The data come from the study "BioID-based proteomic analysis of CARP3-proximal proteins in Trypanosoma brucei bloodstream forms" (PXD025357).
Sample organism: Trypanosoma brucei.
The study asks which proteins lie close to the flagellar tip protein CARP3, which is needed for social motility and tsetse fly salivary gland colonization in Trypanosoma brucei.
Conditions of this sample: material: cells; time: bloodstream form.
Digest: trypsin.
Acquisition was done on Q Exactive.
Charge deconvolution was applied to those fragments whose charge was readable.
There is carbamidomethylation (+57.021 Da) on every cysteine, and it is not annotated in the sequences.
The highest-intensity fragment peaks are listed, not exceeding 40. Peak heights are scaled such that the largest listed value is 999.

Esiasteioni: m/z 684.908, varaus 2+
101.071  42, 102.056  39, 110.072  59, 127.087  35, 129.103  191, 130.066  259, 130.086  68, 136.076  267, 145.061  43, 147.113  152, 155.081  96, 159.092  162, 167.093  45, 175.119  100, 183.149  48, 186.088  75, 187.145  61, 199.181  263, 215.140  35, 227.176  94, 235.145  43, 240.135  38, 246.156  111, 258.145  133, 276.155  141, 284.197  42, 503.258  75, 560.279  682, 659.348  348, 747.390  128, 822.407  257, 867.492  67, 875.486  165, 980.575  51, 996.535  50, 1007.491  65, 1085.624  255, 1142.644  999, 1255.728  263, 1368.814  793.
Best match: ILGPIKEQTIEK
Est. probability: 99%
Modified residues: none
Molecular formula: C62H109N15O19
Backbone bonds with an ion: 8 of 11
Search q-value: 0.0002
From protein: Paraflagellar rod component (Tb10.26.0680, Q389K9)
Measured neutral mass: 1367.801 Da
Order taken from the database: P4-I5, E7-T9
Annotated peaks:
101.071  42 "Imm-Q", 102.056  39 "Imm-E", 110.072  59 "?", 127.087  35 "GP-CO internal", 129.103  191 "y1-H2O", 130.066  259 "?", 130.086  68 "y1-NH3", 136.076  267 "?", 145.061  43 "?", 147.113  152 "y1", 155.081  96 "GP internal", 159.092  162 "?", 167.093  45 "?", 175.119  100 "?", 183.149  48 "?", 186.088  75 "?", 187.145  61 "TI-CO internal", 199.181  263 "a2", 215.140  35 "TI internal", 227.176  94 "b2", 235.145  43 "?", 240.135  38 "?", 246.156  111 "?", 258.145  133 "y2-H2O", 276.155  141 "y2", 284.197  42 "b3", 503.258  75 "?", 560.279  682 "?", 659.348  348 "?", 747.390  128 "y6", 822.407  257 "?", 867.492  67 "?", 875.486  165 "y7", 980.575  51 "b9", 996.535  50 "?", 1007.491  65 "?", 1085.624  255 "y9", 1142.644  999 "y10", 1255.728  263 "y11", 1368.814  793 "precursor".